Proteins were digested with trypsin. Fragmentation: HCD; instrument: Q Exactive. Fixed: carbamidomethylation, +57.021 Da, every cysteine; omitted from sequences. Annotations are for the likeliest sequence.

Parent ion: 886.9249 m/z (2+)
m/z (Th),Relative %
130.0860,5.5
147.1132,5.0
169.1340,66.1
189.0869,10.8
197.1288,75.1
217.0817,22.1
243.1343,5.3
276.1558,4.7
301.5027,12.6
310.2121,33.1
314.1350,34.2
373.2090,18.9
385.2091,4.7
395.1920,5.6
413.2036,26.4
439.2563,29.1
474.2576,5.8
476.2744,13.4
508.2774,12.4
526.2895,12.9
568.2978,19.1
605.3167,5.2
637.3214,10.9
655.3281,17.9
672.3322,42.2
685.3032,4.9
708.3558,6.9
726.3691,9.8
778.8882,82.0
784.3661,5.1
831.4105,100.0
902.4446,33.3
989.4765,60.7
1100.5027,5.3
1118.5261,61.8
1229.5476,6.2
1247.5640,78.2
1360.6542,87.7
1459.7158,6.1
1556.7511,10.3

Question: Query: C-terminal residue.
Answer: K, lysine.

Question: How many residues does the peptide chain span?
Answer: Peptide length = 16 residues.

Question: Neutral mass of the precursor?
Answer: The calculation (m/z − 1.00728) × 2 returns 1771.835 Da.

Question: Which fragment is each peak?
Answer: 147.1132 [y1], 276.1558 [y2], 476.2744 [y4], 605.3167 [y5], 831.4105 [y7], 902.4446 [y8], 989.4765 [y9], 1118.5261 [y10], 1247.5640 [y11], 1360.6542 [y12], 1459.7158 [y13], 1556.7511 [y14], 778.8882 [y14^2+], 217.0817 [b2], 314.1350 [b3], 413.2036 [b4], 526.2895 [b5], 655.3281 [b6], 784.3661 [b7], 130.0860 [y1-NH3], 1100.5027 [y10-H2O], 1229.5476 [y11-H2O], 395.1920 [b4-H2O], 508.2774 [b5-H2O], 637.3214 [b6-H2O], 189.0869 [a2], 385.2091 [a4], 169.1340 [int. PV-CO], 197.1288 [int. PV], 243.1343 [int. LE], 310.2121 [int. PVL], 439.2563 [int. EPVL], 568.2978 [int. PVLEE], 685.3032 [int. PEETVE]

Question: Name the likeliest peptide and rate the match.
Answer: SEPVLEESAPEETVEK
Est. probability: 99%

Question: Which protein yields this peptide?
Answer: Ras GTPase-activating protein-binding protein 1 (RCJMB04_1j5, Q5ZMN1, Gallus gallus), residues 214 to 229 (not unique: other genes encoding it, 1).

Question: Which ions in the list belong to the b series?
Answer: b2, b3, b4, b5, b6 and b7.